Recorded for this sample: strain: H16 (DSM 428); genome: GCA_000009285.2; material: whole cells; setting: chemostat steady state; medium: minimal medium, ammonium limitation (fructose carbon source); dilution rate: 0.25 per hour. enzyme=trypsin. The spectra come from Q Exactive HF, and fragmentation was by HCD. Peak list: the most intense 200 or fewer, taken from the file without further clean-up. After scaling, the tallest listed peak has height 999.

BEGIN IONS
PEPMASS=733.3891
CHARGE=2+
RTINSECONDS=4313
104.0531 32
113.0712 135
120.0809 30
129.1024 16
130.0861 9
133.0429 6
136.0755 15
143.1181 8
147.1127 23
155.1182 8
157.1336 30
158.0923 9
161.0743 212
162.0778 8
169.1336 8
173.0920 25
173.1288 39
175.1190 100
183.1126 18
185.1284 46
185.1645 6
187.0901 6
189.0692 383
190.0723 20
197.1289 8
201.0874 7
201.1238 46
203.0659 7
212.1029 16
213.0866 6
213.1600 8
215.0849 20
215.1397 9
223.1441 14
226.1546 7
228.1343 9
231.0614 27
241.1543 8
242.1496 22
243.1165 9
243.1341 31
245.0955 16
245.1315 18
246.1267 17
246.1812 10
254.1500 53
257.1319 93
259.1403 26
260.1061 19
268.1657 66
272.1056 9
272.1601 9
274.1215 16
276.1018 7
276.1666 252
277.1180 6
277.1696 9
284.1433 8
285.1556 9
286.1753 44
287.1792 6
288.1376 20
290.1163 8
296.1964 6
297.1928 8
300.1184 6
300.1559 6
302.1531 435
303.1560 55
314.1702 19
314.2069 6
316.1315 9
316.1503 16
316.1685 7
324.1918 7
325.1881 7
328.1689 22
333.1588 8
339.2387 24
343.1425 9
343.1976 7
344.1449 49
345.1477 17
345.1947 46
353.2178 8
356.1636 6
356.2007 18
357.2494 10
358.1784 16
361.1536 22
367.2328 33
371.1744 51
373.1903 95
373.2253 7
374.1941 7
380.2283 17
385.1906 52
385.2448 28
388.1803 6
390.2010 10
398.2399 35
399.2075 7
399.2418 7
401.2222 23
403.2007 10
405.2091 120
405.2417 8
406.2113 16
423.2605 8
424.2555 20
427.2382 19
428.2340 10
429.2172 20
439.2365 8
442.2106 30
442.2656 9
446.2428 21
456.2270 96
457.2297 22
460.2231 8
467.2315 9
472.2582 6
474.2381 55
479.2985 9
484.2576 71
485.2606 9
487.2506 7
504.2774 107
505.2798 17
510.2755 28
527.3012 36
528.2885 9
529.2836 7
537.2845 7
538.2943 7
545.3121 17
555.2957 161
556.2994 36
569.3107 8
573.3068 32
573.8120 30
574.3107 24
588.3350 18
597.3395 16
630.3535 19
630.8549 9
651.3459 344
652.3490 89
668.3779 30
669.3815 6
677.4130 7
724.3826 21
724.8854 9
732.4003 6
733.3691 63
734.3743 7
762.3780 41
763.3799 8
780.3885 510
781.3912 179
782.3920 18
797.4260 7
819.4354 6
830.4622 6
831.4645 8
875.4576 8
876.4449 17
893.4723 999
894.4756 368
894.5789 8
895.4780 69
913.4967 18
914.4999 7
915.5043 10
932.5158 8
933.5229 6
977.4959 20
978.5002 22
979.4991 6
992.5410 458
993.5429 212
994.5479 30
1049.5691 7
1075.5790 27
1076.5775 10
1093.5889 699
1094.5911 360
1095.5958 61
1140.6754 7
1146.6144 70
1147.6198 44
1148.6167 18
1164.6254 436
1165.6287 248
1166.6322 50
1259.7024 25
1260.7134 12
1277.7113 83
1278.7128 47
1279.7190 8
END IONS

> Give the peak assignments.
imm M = 104.0531 | imm F = 120.0809 | internal-LA-CO = 157.1336 | y1-NH3 = 158.0923 | a2 = 161.0743 | a2 iso1 = 162.0778 | internal-AT = 173.0920 | internal-TV-CO = 173.1288 | y1 = 175.1190 | internal-TV-H2O = 183.1126 | internal-LA = 185.1284 | internal-VL-CO = 185.1645 | b2 = 189.0692 | b2 iso1 = 190.0723 | internal-TV = 201.1238 | internal-VL = 213.1600 | internal-LE-CO = 215.1397 | internal-LE = 243.1341 | internal-ML = 245.1315 | internal-ATV-H2O = 254.1500 | y2-NH3 = 259.1403 | internal-LAT-H2O = 268.1657 | internal-ATV = 272.1601 | y2 = 276.1666 | internal-EF = 277.1180 | y2 iso1 = 277.1696 | b3-H2O = 284.1433 | internal-LAT = 286.1753 | internal-LAT iso1 = 287.1792 | internal-TVL-H2O = 296.1964 | b3 = 302.1531 | b3 iso1 = 303.1560 | internal-TVL = 314.2069 | internal-MLA = 316.1685 | a4 = 345.1947 | b4 = 373.1903 | b4 iso1 = 374.1941 | internal-LATV = 385.2448 | y3-NH3 = 388.1803 | internal-LEF = 390.2010 | y3 = 405.2091 | y3 iso1 = 406.2113 | a5 = 446.2428 | b5-H2O = 456.2270 | b5-H2O iso1 = 457.2297 | b5 = 474.2381 | y4-NH3 = 487.2506 | y4 = 504.2774 | y4 iso1 = 505.2798 | y9-H2O²⁺ = 538.2943 | a6 = 545.3121 | b6-H2O = 555.2957 | b6-H2O iso1 = 556.2994 | b6 = 573.3068 | b6 iso1 = 574.3107 | y11-H2O²⁺ = 630.3535 | y11-H2O²⁺ iso1 = 630.8549 | y5 = 651.3459 | y5 iso1 = 652.3490 | b7-H2O = 668.3779 | b7-H2O iso1 = 669.3815 | parent-H2O²⁺ = 724.3826 | parent-H2O²⁺ iso1 = 724.8854 | y6-H2O = 762.3780 | y6-H2O iso1 = 763.3799 | y6 = 780.3885 | y6 iso1 = 781.3912 | y6 iso2 = 782.3920 | b8-H2O = 797.4260 | y7-H2O = 875.4576 | y7-NH3 = 876.4449 | y7 = 893.4723 | y7 iso1 = 894.4756 | y7 iso2 = 895.4780 | y8 = 992.5410 | y8 iso1 = 993.5429 | y8 iso2 = 994.5479 | y9-H2O = 1075.5790 | y9-H2O iso1 = 1076.5775 | y9 = 1093.5889 | y9 iso1 = 1094.5911 | y9 iso2 = 1095.5958 | y10-H2O = 1146.6144 | y10-H2O iso1 = 1147.6198 | y10-H2O iso2 = 1148.6167 | y10 = 1164.6254 | y10 iso1 = 1165.6287 | y10 iso2 = 1166.6322 | y11-H2O = 1259.7024 | y11-H2O iso1 = 1260.7134 | y11 = 1277.7113 | y11 iso1 = 1278.7128 | y11 iso2 = 1279.7190

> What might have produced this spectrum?
GMLATVLEFVETR
Confidence: firm, 99%